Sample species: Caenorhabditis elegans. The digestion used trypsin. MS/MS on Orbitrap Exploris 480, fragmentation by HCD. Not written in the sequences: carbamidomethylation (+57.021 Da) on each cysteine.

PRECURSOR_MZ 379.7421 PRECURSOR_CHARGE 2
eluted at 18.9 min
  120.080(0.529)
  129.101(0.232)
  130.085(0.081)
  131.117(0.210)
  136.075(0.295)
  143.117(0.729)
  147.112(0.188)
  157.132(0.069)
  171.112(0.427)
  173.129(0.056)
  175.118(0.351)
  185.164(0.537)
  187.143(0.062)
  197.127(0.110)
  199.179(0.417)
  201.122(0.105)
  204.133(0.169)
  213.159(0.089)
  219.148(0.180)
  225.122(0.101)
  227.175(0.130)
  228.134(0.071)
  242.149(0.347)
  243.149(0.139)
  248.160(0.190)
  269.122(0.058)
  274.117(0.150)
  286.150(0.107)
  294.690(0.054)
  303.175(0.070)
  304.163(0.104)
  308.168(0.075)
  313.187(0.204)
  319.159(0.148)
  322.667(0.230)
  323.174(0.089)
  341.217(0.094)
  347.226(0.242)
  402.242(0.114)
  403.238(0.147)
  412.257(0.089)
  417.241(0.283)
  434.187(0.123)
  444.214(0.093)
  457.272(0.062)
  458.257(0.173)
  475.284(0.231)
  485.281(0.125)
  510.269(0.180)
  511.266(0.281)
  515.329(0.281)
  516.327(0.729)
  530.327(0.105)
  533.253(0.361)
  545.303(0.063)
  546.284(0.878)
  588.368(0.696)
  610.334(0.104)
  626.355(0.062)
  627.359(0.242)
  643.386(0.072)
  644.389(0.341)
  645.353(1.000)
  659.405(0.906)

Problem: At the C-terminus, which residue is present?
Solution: Lysine [K].

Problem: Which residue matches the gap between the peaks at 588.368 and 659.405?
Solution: It works out to 71.037, which fits alanine (A) (residue mass 71.037).

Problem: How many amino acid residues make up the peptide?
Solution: The peptide has 7 residues.

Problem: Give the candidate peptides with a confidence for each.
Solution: VAIQVTK [99%]

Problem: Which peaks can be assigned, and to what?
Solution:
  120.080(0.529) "unknown"
  129.101(0.232) "y1-18"
  130.085(0.081) "y1-17"
  131.117(0.210) "unknown"
  136.075(0.295) "unknown"
  143.117(0.729) "a2"
  147.112(0.188) "y1"
  157.132(0.069) "unknown"
  171.112(0.427) "b2"
  173.129(0.056) "unknown"
  175.118(0.351) "unknown"
  185.164(0.537) "unknown"
  187.143(0.062) "unknown"
  197.127(0.110) "unknown"
  199.179(0.417) "unknown"
  201.122(0.105) "unknown"
  204.133(0.169) "unknown"
  213.159(0.089) "unknown"
  219.148(0.180) "unknown"
  225.122(0.101) "unknown"
  227.175(0.130) "unknown"
  228.134(0.071) "unknown"
  242.149(0.347) "unknown"
  243.149(0.139) "unknown"
  248.160(0.190) "y2"
  269.122(0.058) "unknown"
  274.117(0.150) "unknown"
  286.150(0.107) "unknown"
  294.690(0.054) "y5(2+)"
  303.175(0.070) "unknown"
  304.163(0.104) "unknown"
  308.168(0.075) "unknown"
  313.187(0.204) "internal AIQ"
  319.159(0.148) "unknown"
  322.667(0.230) "unknown"
  323.174(0.089) "unknown"
  341.217(0.094) "internal IQV"
  347.226(0.242) "y3"
  402.242(0.114) "unknown"
  403.238(0.147) "unknown"
  412.257(0.089) "b4"
  417.241(0.283) "unknown"
  434.187(0.123) "unknown"
  444.214(0.093) "unknown"
  457.272(0.062) "y4-18"
  458.257(0.173) "y4-17"
  475.284(0.231) "y4"
  485.281(0.125) "unknown"
  510.269(0.180) "unknown"
  511.266(0.281) "unknown"
  515.329(0.281) "unknown"
  516.327(0.729) "unknown"
  530.327(0.105) "unknown"
  533.253(0.361) "unknown"
  545.303(0.063) "unknown"
  546.284(0.878) "unknown"
  588.368(0.696) "y5"
  610.334(0.104) "unknown"
  626.355(0.062) "unknown"
  627.359(0.242) "unknown"
  643.386(0.072) "unknown"
  644.389(0.341) "unknown"
  645.353(1.000) "unknown"
  659.405(0.906) "y6"

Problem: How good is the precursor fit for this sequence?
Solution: The theoretical m/z is 379.7422, which gives an error of -0.2 ppm.

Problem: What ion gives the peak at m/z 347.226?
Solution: At m/z 347.226: y3, corresponding to the last 3 residues (VTK), charge 1+.

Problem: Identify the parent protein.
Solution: Pumilio domain-containing protein 12 (puf-12, Q09622), residues 209 to 215.